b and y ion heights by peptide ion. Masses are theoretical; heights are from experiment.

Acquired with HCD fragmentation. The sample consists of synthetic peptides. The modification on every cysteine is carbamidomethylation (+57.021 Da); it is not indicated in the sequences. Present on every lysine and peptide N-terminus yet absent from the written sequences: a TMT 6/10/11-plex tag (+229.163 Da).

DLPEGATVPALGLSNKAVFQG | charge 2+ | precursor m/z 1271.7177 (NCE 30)
1) 204.098 10 [y2+]
2) 345.197 310 [b1+]
3) 351.166 20 [y3+]
4) 458.281 590 [b2+]
5) 555.334 20 [b3+]
6) 684.377 200 [b4+]
7) 741.398 80 [b5+]
8) 812.435 200 [b6+]
9) 878.530 50 [y6+]
10) 913.483 320 [b7+]
11) 992.573 50 [y7+]
12) 994.554 210 [y18++]
13) 1011.585 220 [b16++]
14) 1012.551 1000 [b8+]
15) 1043.081 160 [y19++]
16) 1047.104 330 [b17++]
17) 1079.605 120 [y8+]
18) 1096.638 740 [b18++]
19) 1099.623 20 [y20++]
20) 1170.172 310 [b19++]
21) 1192.689 40 [y9+]
22) 1234.202 420 [b20++]
23) 1249.710 260 [y10+]
24) 1293.725 120 [b11+]
25) 1350.747 30 [b12+]
26) 1362.794 80 [y11+]
27) 1433.831 30 [y12+]
28) 1463.831 40 [b13+]
29) 1530.884 770 [y13+]
30) 1629.953 60 [y14+]
31) 1731.000 50 [y15+]
32) 1859.059 30 [y17+]

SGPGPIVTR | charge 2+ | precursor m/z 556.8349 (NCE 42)
1) 175.119 1000 [y1+]
2) 276.167 60 [y2+]
3) 317.202 210 [b1+]
4) 370.227 20 [y7++]
5) 374.224 190 [b2+]
6) 375.235 60 [y3+]
7) 528.298 710 [b4+]
8) 585.372 60 [y5+]
9) 625.351 60 [b5+]
10) 642.393 40 [y6+]
11) 738.435 310 [b6+]
12) 739.446 200 [y7+]
13) 796.468 140 [y8+]
14) 837.503 110 [b7+]

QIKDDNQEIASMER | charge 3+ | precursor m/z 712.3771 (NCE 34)
1) 175.119 510 [y1+]
2) 358.229 200 [b1+]
3) 414.789 90 [b3++]
4) 471.313 50 [b2+]
5) 472.302 490 [b4++]
6) 522.234 50 [y4+]
7) 529.816 1000 [b5++]
8) 586.837 140 [b6++]
9) 593.271 130 [y5+]
10) 650.867 240 [b7++]
11) 706.355 460 [y6+]
12) 715.388 720 [b8++]
13) 771.930 220 [b9++]
14) 807.449 140 [b10++]
15) 832.909 90 [y12++]
16) 835.398 110 [y7+]
17) 850.965 190 [b11++]
18) 889.451 170 [y13++]
19) 963.456 30 [y8+]
20) 981.006 350 [b13++]
21) 1077.499 420 [y9+]
22) 1192.526 220 [y10+]

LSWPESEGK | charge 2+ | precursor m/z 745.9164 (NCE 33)
1) 343.254 670 [b1+]
2) 376.276 110 [y1+]
3) 430.286 840 [b2+]
4) 433.297 440 [y2+]
5) 438.237 80 [y6++]
6) 531.277 30 [y7++]
7) 562.340 100 [y3+]
8) 616.366 610 [b3+]
9) 649.372 280 [y4+]
10) 778.414 80 [y5+]
11) 842.461 90 [b5+]
12) 875.467 1000 [y6+]
13) 929.493 30 [b6+]
14) 1058.536 60 [b7+]
15) 1061.547 110 [y7+]
16) 1115.557 20 [b8+]
17) 1148.578 210 [y8+]

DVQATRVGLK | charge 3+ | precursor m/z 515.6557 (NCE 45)
1) 345.197 900 [b1+]
2) 376.276 790 [y1+]
3) 401.279 40 [y5++]
4) 444.266 640 [b2+]
5) 450.759 210 [b6++]
6) 451.803 30 [y6++]
7) 487.321 100 [y7++]
8) 489.360 240 [y2+]
9) 500.293 20 [b7++]
10) 528.804 70 [b8++]
11) 546.381 1000 [y3+]
12) 551.351 120 [y8++]
13) 572.324 830 [b3+]
14) 585.346 60 [b9++]
15) 600.885 610 [y9++]
16) 643.361 420 [b4+]
17) 645.450 460 [y4+]
18) 744.409 180 [b5+]
19) 973.636 20 [y7+]

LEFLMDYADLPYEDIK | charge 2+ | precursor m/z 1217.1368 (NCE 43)
1) 343.254 440 [b1+]
2) 376.276 400 [y1+]
3) 472.297 1000 [b2+]
4) 489.360 420 [y2+]
5) 604.387 110 [y3+]
6) 619.365 580 [b3+]
7) 732.449 320 [b4+]
8) 733.429 100 [y4+]
9) 863.490 100 [b5+]
10) 896.493 30 [y5+]
11) 978.517 430 [b6+]
12) 993.545 140 [y6+]
13) 1106.630 40 [y7+]
14) 1141.580 50 [b7+]
15) 1212.617 20 [b8+]
16) 1327.644 120 [b9+]

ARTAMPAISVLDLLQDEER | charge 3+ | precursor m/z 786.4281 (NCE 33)
1) 175.119 290 [y1+]
2) 229.158 20 [b2++]
3) 279.682 20 [b3++]
4) 301.207 40 [b1+]
5) 304.162 240 [y2+]
6) 315.200 40 [b4++]
7) 380.720 140 [b5++]
8) 395.190 10 [y6++]
9) 429.247 260 [b6++]
10) 433.204 320 [y3+]
11) 457.308 20 [b2+]
12) 464.765 640 [b7++]
13) 521.307 530 [b8++]
14) 548.231 140 [y4+]
15) 558.356 20 [b3+]
16) 564.823 1000 [b9++]
17) 614.358 310 [b10++]
18) 629.393 40 [b4+]
19) 670.900 140 [b11++]
20) 676.290 290 [y5+]
21) 728.413 840 [b12++]
22) 760.434 170 [b5+]
23) 784.955 120 [b13++]
24) 789.374 430 [y6+]
25) 841.497 30 [b14++]
26) 857.486 30 [b6+]
27) 902.458 610 [y7+]
28) 905.527 10 [b15++]
29) 928.524 380 [b7+]
30) 963.040 30 [b16++]
31) 1017.485 690 [y8+]
32) 1041.608 120 [b8+]
33) 1092.083 20 [b18++]
34) 1128.640 190 [b9+]
35) 1130.569 630 [y9+]
36) 1227.708 70 [b10+]
37) 1229.637 190 [y10+]
38) 1316.669 380 [y11+]
39) 1340.792 20 [b11+]
40) 1429.753 60 [y12+]
41) 1455.819 50 [b12+]
42) 1500.790 30 [y13+]
43) 1597.843 30 [y14+]

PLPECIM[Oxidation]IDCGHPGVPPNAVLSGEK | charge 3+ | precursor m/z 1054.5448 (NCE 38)
1) 327.223 60 [b1+]
2) 376.276 590 [y1+]
3) 440.307 570 [b2+]
4) 505.318 80 [y2+]
5) 562.340 270 [y3+]
6) 572.332 80 [y9++]
7) 620.859 1000 [y10++]
8) 649.372 500 [y4+]
9) 666.402 210 [b4+]
10) 747.430 140 [y13++]
11) 762.456 550 [y5+]
12) 826.433 180 [b5+]
13) 834.891 80 [b12++]
14) 861.524 240 [y6+]
15) 883.417 70 [b13++]
16) 911.928 180 [b14++]
17) 932.561 160 [y7+]
18) 939.517 300 [b6+]
19) 1046.604 200 [y8+]
20) 1086.552 130 [b7+]
21) 1143.657 270 [y9+]
22) 1240.710 970 [y10+]
23) 1314.663 90 [b9+]
24) 1493.853 140 [y13+]

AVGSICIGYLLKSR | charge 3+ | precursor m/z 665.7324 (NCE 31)
1) 175.119 312 [y1+]
2) 262.151 125 [y2+]
3) 301.207 594 [b1+]
4) 310.208 62 [y3++]
5) 366.750 188 [y4++]
6) 400.276 312 [b2+]
7) 423.292 125 [y5++]
8) 504.824 125 [y6++]
9) 533.335 250 [y7++]
10) 544.329 281 [b4+]
11) 589.877 156 [y8++]
12) 619.409 125 [y3+]
13) 657.413 656 [b5+]
14) 669.892 156 [y9++]
15) 726.434 250 [y10++]
16) 732.493 344 [y4+]
17) 769.950 125 [y11++]
18) 798.461 844 [y12++]
19) 817.444 500 [b6+]
20) 845.577 156 [y5+]
21) 847.995 1000 [y13++]
22) 867.523 188 [b12++]
23) 911.039 500 [b13++]
24) 930.528 125 [b7+]
25) 987.549 562 [b8+]
26) 1008.640 188 [y6+]
27) 1065.662 594 [y7+]
28) 1150.613 188 [b9+]
29) 1178.746 188 [y8+]
30) 1338.776 94 [y9+]

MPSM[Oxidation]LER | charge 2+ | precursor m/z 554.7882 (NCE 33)
1) 175.119 917 [y1+]
2) 361.211 1000 [b1+]
3) 545.295 167 [b3+]
4) 692.331 167 [b4+]
5) 748.366 333 [y6+]
6) 805.415 83 [b5+]
7) 934.458 167 [b6+]

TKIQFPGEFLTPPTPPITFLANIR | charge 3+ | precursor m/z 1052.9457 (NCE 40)
1) 175.119 80 [y1+]
2) 288.203 20 [y2+]
3) 331.218 40 [b1+]
4) 344.742 40 [b2++]
5) 401.284 60 [b3++]
6) 402.246 30 [y3+]
7) 465.313 470 [b4++]
8) 473.283 60 [y4+]
9) 522.814 60 [y9++]
10) 538.847 460 [b5++]
11) 571.340 450 [y10++]
12) 586.367 70 [y5+]
13) 587.373 40 [b6++]
14) 615.884 250 [b7++]
15) 670.390 10 [y12++]
16) 680.405 1000 [b8++]
17) 688.476 230 [b2+]
18) 718.917 180 [y13++]
19) 733.436 90 [y6+]
20) 753.940 440 [b9++]
21) 801.560 200 [b3+]
22) 810.482 90 [b10++]
23) 834.483 230 [y7+]
24) 861.006 10 [b11++]
25) 929.618 450 [b4+]
26) 947.567 100 [y8+]
27) 1044.620 340 [y9+]
28) 1076.687 340 [b5+]
29) 1141.673 540 [y10+]
30) 1173.740 10 [b6+]
31) 1230.761 30 [b7+]
32) 1242.720 120 [y11+]
33) 1339.773 300 [y12+]
34) 1359.804 130 [b8+]
35) 1436.826 520 [y13+]
36) 1506.872 80 [b9+]
37) 1537.874 60 [y14+]
38) 1619.956 30 [b10+]
39) 1650.958 10 [y15+]

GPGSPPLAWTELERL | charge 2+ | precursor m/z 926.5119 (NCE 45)
1) 287.192 780 [b1+]
2) 288.203 380 [y2+]
3) 384.244 90 [b2+]
4) 417.246 310 [y3+]
5) 441.266 440 [b3+]
6) 528.298 1000 [b4+]
7) 530.330 180 [y4+]
8) 625.351 40 [b5+]
9) 659.372 90 [y5+]
10) 760.420 90 [y6+]
11) 835.488 230 [b7+]
12) 906.525 250 [b8+]
13) 946.499 60 [y7+]
14) 1017.536 120 [y8+]
15) 1092.604 30 [b9+]
16) 1130.620 40 [y9+]
17) 1227.673 70 [y10+]
18) 1324.726 140 [y11+]

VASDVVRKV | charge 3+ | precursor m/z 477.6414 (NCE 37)
1) 316.226 30 [y3++]
2) 329.239 130 [b1+]
3) 365.760 140 [y4++]
4) 400.276 70 [b2+]
5) 415.295 1000 [y5++]
6) 472.808 20 [y6++]
7) 475.344 180 [y2+]
8) 478.790 50 [b7++]
9) 487.308 60 [b3+]
10) 516.324 20 [y7++]
11) 551.843 110 [y8++]
12) 602.335 500 [b4+]
13) 701.403 100 [b5+]
14) 800.472 20 [b6+]
15) 1102.678 10 [y8+]

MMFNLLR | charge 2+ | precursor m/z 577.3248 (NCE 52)
1) 175.119 1000 [y1+]
2) 288.203 100 [y2+]
3) 361.211 940 [b1+]
4) 401.287 50 [y3+]
5) 492.251 950 [b2+]
6) 515.330 30 [y4+]
7) 639.320 400 [b3+]
8) 662.398 30 [y5+]
9) 753.363 330 [b4+]
10) 793.439 30 [y6+]